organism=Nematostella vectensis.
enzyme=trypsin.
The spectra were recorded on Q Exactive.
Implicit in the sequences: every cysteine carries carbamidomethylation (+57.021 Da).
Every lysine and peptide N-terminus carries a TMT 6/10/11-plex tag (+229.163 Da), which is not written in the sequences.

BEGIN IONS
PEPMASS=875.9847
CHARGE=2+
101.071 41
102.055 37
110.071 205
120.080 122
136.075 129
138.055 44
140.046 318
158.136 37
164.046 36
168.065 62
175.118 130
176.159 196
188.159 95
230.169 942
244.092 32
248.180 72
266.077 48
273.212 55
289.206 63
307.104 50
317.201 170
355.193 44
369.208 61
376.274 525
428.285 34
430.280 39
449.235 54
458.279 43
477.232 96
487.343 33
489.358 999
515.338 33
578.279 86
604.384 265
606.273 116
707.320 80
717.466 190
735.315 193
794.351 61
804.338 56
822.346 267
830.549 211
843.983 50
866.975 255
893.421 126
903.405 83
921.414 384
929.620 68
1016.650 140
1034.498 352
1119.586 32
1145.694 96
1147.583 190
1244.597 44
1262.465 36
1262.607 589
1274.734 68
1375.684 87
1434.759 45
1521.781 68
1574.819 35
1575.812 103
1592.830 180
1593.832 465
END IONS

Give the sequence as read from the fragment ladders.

Given a precursor m/z of 875.9847 and a charge of 2+, the neutral mass equals 1749.955 Da.

In the y series, reading runs from the C-terminus and begins at water plus a proton (19.018):
y1 376.274: +357.256 = K(+229.16)
y2 489.358: +113.084 = L/I
y3 604.384: +115.026 = D
y4 717.466: +113.082 = L/I
y5 830.549: +113.083 = L/I
y6 929.620: +99.071 = V
y7 1016.650: +87.030 = S
y8 1145.694: +129.044 = E
y9 1274.734: +129.040 = E
y10 1434.759: +160.025 = C(+57.02)
What remains between the final y ion and the whole peptide (MH+)? 316.20 = S with the terminal +229.16

In the b series, reading runs from the N-terminus and begins at a proton (1.007):
b1 317.201: +316.194 = S with the terminal +229.16
b2 477.232: +160.031 = C(+57.02)
b3 606.273: +129.041 = E
b4 735.315: +129.042 = E
b5 822.346: +87.031 = S
b6 921.414: +99.068 = V
b7 1034.498: +113.084 = L/I
b8 1147.583: +113.085 = L/I
b9 1262.607: +115.024 = D
b10 1375.684: +113.077 = L/I
Difference between MH+ less water and the last b ion: 357.27 = K(+229.16)

Match: SCEESVLLDLK, calculated mass 1749.959 Da. The mass differences alone cannot distinguish L from I.

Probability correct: 99%
Annotated peaks: imm(E) = 102.055, cleaved tag = 230.169, a1 = 289.206, b1 = 317.201, y1 = 376.274, a2 = 449.235, b2 = 477.232, y2 = 489.358, a3 = 578.279, y3 = 604.384, b3 = 606.273, a4 = 707.320, y4 = 717.466, b4 = 735.315, a5 = 794.351, b5-H2O = 804.338, b5 = 822.346, y5 = 830.549, precursor-H2O++ = 866.975, a6 = 893.421, b6-H2O = 903.405, b6 = 921.414, y6 = 929.620, y7 = 1016.650, b7 = 1034.498, a8 = 1119.586, y8 = 1145.694, b8 = 1147.583, b9-H2O = 1244.597, b9 = 1262.607, y9 = 1274.734, b10 = 1375.684, y10 = 1434.759